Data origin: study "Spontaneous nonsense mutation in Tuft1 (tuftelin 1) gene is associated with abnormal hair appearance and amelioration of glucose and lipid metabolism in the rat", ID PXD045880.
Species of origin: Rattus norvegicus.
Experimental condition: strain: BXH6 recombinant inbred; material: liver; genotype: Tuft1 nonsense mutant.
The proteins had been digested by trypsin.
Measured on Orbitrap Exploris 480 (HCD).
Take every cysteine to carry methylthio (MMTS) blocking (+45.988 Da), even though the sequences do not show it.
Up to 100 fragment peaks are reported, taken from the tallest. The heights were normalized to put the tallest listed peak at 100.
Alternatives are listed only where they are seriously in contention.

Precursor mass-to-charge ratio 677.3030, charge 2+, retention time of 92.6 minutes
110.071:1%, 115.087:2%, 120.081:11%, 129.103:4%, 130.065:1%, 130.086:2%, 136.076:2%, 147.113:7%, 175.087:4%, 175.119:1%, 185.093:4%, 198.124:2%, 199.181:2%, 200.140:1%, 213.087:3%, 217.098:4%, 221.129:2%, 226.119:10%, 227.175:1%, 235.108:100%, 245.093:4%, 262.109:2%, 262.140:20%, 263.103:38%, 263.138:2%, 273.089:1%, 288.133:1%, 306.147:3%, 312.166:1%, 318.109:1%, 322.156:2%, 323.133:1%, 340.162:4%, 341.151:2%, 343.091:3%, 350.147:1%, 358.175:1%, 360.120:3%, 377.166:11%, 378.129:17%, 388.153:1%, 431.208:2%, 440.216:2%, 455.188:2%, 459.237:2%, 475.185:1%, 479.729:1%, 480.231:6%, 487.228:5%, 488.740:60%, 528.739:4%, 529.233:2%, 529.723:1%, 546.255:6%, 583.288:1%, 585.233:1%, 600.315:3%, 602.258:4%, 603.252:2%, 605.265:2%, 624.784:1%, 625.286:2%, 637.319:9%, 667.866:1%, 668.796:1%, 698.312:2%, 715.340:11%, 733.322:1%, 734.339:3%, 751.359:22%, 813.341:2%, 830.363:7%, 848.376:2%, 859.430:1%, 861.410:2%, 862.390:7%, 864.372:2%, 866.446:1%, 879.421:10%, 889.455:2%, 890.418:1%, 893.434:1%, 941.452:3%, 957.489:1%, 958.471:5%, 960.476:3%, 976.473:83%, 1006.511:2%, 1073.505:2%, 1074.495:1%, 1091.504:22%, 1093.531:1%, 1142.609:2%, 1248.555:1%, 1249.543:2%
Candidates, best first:
  DFDPQNFLDDK (confident, 99%)
Modifications: none | Precursor mass error: +2.2 ppm | Cleavages seen: 8 of 10 | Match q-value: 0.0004
Ions assigned: 120.08: imm F; 129.10: y1-H2O; 130.09: y1-NH3; 147.11: y1; 185.09: internal DP-CO; 198.12: internal PQ-CO; 213.09: internal DP; 226.12: internal PQ; 235.11: a2; 245.09: b2-H2O; 262.14: y2; 263.10: b2; 340.16: internal PQN; 360.12: b3-H2O; 377.17: y3; 378.13: b3; 431.21: y7-H2O 2+; 440.22: y7 2+; 455.19: internal DPQN; 475.19: b4; 479.73: y8-H2O 2+; 480.23: y8-NH3 2+; 487.23: internal PQNF; 488.74: y8 2+; 546.26: y9 2+; 585.23: b5-H2O; 600.32: internal PQNFL; 637.32: y5; 668.80: prec-NH3 2+; 715.34: internal PQNFLD; 734.34: y6-NH3; 751.36: y6; 861.41: y7-H2O; 862.39: y7-NH3; 879.42: y7; 958.47: y8-H2O; 976.47: y8; 1073.51: y9-H2O; 1091.50: y9